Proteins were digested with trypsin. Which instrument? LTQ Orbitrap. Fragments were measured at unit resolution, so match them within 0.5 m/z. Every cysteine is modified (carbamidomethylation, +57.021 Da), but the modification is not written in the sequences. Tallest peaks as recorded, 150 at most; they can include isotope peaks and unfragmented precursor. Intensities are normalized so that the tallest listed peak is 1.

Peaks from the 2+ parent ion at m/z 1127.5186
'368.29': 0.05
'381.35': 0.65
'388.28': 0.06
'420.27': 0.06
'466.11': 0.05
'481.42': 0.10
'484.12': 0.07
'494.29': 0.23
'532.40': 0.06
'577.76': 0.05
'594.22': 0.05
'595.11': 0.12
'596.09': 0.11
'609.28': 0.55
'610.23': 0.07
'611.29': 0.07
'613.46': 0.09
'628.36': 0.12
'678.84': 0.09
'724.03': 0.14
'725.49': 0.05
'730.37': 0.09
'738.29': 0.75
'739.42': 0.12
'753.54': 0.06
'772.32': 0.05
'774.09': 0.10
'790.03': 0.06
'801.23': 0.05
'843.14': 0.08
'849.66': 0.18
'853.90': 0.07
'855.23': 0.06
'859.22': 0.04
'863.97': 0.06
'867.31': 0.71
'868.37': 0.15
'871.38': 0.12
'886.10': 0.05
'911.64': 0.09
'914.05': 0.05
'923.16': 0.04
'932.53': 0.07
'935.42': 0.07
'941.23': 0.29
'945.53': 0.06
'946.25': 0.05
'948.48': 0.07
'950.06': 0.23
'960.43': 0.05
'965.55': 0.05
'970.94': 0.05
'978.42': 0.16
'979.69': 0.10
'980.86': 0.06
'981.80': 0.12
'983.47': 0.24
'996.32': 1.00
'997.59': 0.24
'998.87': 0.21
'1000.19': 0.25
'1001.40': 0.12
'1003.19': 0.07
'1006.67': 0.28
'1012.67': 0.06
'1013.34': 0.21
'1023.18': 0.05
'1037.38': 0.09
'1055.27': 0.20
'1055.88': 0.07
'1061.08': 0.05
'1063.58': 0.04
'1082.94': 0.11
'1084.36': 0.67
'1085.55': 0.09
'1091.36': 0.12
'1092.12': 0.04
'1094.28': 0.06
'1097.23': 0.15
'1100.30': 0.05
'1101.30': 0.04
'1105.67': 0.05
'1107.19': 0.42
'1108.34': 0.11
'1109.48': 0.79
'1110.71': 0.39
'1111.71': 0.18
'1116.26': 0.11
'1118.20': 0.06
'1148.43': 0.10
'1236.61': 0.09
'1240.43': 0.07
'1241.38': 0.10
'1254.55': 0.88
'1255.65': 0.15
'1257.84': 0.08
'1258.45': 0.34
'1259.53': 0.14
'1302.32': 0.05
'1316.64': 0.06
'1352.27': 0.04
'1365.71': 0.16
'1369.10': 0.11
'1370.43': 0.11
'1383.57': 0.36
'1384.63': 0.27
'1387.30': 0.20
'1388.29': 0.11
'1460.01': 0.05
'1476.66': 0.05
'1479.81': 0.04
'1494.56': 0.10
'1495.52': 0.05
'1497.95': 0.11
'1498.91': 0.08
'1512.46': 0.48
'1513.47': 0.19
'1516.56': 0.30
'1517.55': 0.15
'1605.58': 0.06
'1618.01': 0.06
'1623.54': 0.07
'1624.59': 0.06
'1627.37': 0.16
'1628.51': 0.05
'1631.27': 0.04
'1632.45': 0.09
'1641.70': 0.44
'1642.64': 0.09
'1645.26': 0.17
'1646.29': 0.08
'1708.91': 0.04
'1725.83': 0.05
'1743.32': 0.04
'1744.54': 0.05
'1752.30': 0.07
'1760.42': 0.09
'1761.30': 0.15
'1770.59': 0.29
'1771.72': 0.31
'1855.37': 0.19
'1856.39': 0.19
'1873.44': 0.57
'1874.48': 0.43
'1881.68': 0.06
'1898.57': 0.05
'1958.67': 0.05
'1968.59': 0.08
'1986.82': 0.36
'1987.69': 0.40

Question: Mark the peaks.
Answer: y3+ at 381.35; y4+ at 494.29; y5+ at 609.28; y6+ at 738.29; y7+ at 867.31; y8+ at 996.32; y10+ at 1254.55; y11+ at 1383.57; y12+ at 1512.46; y13+ at 1641.70; y14+ at 1770.59; y15++ at 950.06; y16++ at 1006.67; b4+ at 484.12; b5+ at 613.46; b7+ at 871.38; b8+ at 1000.19; b10+ at 1258.45; b11+ at 1387.30; b12+ at 1516.56; b14+ at 1760.42; b15+ at 1873.44; b16+ at 1986.82; y8-H2O+ at 978.42; y12-H2O+ at 1494.56; y13-H2O+ at 1623.54; y15-NH3+ at 1881.68; b4-H2O+ at 466.11; b5-H2O+ at 595.11; b8-NH3+ at 983.47; b10-H2O+ at 1240.43; b10-NH3+ at 1241.38; b11-NH3+ at 1370.43; y5+ 13C at 610.23; y6+ 13C at 739.42; y7+ 13C at 868.37; y10+ 13C at 1255.65; b10+ 13C at 1259.53; y11+ 13C at 1384.63; b11+ 13C at 1388.29; y12+ 13C at 1513.47; b12+ 13C at 1517.55; y13+ 13C at 1642.64; y14+ 13C at 1771.72; b15+ 13C at 1874.48; b16+ 13C at 1987.69

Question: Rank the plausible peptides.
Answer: ELLQEEEEEEEEEDILSR[+6.0201]
Confidence: very strong, 99%
Alternatives: n/a